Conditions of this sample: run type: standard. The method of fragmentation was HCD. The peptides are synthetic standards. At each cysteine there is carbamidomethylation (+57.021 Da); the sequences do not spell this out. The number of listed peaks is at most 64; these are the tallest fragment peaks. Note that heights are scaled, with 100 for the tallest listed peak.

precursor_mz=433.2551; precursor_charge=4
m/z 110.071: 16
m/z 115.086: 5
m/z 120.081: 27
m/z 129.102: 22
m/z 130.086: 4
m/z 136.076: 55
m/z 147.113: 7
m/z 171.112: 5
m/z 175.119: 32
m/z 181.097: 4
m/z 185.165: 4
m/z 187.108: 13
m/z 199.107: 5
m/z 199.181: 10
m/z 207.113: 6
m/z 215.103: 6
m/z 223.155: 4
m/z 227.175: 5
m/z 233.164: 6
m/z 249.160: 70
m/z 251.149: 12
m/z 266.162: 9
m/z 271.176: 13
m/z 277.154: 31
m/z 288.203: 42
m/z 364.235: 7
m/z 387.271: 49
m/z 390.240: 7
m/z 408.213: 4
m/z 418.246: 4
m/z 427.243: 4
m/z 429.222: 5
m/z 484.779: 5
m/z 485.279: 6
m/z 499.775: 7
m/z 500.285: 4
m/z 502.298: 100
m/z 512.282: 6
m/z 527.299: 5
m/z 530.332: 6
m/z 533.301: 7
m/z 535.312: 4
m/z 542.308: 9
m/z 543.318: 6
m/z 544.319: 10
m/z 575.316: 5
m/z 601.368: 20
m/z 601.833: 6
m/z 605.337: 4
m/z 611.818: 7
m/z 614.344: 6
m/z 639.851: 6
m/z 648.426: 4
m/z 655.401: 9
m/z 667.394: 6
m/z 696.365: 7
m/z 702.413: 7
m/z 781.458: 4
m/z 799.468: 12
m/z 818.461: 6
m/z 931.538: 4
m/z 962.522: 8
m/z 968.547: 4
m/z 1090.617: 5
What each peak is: 175.12 y1, 288.20 y2, 387.27 y3, 502.30 y4, 601.37 y5, 702.41 y6, 799.47 y7, 962.52 y8, 1090.62 y9, 614.34 y10^2, 277.15 b2, 390.24 b3, 931.54 b7, 271.18 y2-NH3, 781.46 y7-H2O, 605.34 y10-H2O^2, 249.16 a2, 171.11 PT-CO internal, 181.10 PT-H2O internal, 187.11 VD-CO internal, 199.11 PT internal, 199.18 IL-CO internal, 215.10 VD internal, 223.16 LH-CO internal, 227.18 IL internal, 251.15 LH internal, 266.16 HK internal, 364.24 ILH internal, 429.22 HKY internal, 527.30 YILH internal, 542.31 LHKY internal, 110.07 immonium H, 136.08 immonium Y
Proposed sequence: LYILHKYPTVDVLR
Est. probability: 99%
Intensity explained: 73%
Bond coverage: 12 of 13
Neutral mass: 1728.991 Da